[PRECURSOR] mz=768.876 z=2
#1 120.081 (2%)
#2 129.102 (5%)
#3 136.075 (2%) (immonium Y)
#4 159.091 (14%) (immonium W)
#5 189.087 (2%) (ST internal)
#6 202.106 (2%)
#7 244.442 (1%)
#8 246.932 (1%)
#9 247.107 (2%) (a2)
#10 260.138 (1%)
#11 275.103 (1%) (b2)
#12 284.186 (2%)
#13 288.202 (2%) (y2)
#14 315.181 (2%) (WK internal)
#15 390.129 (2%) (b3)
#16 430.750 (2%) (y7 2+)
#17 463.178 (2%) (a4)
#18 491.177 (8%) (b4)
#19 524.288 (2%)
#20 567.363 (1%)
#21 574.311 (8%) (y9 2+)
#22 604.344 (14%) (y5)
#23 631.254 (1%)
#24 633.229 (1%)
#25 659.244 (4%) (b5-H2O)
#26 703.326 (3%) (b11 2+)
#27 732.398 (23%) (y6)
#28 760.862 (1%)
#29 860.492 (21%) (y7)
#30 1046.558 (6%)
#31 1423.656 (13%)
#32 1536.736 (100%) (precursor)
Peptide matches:
#1 [Gln->pyro-Glu]-QYDTWKQSTQRL [0.99]
Mods: cyclisation to pyroglutamate on the N-terminus; Molecular formula: C68H101N19O22; Matched intensity: 84%; Cleavages seen: 8 of 11; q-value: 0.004; Source protein: Insulin-like growth factor 2 (IGF2, P01344); Position in protein: 115-126; Taxon: Homo sapiens; Precursor neutral mass: 1535.737 Da; Residues whose order the peaks leave open: Q1-Y2, S8-Q10

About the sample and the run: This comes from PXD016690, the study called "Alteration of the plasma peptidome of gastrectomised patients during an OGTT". Sample organism: Homo sapiens. Sample conditions: material: blood plasma; extract: acetonitrile precipitation and HLB solid-phase extraction (peptides). These peptides were analyzed without prior protease digestion. The measurements were made on Q Exactive.